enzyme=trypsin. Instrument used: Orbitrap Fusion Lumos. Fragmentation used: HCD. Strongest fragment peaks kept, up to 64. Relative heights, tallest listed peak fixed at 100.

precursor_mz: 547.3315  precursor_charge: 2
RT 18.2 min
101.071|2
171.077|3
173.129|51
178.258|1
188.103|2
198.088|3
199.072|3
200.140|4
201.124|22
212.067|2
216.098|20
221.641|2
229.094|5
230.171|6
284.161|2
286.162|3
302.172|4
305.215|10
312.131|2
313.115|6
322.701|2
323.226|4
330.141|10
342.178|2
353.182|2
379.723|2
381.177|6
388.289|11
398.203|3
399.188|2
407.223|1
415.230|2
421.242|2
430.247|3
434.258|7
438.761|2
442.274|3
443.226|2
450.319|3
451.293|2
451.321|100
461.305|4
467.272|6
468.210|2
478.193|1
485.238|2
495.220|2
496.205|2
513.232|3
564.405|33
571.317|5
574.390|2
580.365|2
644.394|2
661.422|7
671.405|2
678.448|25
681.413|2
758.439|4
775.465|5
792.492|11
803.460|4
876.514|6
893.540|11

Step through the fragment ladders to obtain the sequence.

The precursor appears at m/z 547.3315 with charge 2+; its neutral mass is 1092.648 Da.

The y ions, taken from the C-terminus, build up from water plus a proton (19.018):
y1 451.321: +432.303 = K(+304.21)
y2 564.405: +113.084 = L/I
y3 678.448: +114.043 = N
y4 792.492: +114.044 = N
y5 893.540: +101.048 = T
Step from the last y ion to MH+: 200.12 = maybe L/I + S, or T + V; order not shown

b ladder from the N-terminus, baseline proton = 1.007:
b2 201.124: +200.117 = maybe L/I + S, or T + V; order not shown
b3 302.172: +101.048 = T

That gives [200.117 Da]TNNLK(+304.21); these steps do not settle the rest. Any L could be I.

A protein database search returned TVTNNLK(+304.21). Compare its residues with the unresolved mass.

- TV: calculated 200.116, observed 200.117
Total: 1092.646 Da calculated, 1092.648 Da from the precursor.

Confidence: 98%
What each peak is:
a2	173.13
internal TN-CO	188.10
internal TN-H2O	198.09
b2	201.12
internal TN	216.10
internal NN	229.09
b3-H2O	284.16
b3	302.17
tag ion	305.22
internal TNN-H2O	312.13
internal TNN	330.14
internal NNL	342.18
b4-H2O	398.20
b4-NH3	399.19
y5-NH3++	438.76
internal TNNL	443.23
y1	451.32
b5-NH3	513.23
y2	564.41
y3-NH3	661.42
y3	678.45
y4-NH3	775.47
y4	792.49
y5-NH3	876.51
y5	893.54